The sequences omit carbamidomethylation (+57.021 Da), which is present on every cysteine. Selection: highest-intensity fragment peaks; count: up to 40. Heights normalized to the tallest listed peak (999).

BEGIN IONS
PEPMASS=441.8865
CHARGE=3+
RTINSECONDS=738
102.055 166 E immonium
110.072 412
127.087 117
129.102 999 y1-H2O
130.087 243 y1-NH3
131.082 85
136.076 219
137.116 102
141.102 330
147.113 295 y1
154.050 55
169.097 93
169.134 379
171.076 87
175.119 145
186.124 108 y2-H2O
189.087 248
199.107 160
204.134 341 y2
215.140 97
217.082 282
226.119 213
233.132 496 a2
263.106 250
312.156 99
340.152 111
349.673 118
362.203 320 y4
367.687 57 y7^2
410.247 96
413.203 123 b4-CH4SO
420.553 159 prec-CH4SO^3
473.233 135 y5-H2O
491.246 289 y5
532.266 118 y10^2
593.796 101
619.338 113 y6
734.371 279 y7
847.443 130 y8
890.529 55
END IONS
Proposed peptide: M(+15.99)ISEIDKEGTGK [very strong, 99%]
Mods: oxidation on M1
Elemental formula: C54H94N14O22S
Theoretical neutral mass: 1322.6388 Da
Intensity explained: 53%
Backbone bonds with an ion: 8 of 11
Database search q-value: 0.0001
Neutral mass: 1322.638 Da

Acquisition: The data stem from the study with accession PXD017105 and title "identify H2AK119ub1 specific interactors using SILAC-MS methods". The sample originates from Homo sapiens. Conditions of this sample: strain: HEK293T; material: nuclear extract pull-down; extract: mononucleosome pull-down, in-gel digest; bait: H2AK119ub1 mononucleosome and unmodified H2A mononucleosome mixed. Digest: trypsin. Precursors were fragmented using HCD; instrument: Q Exactive.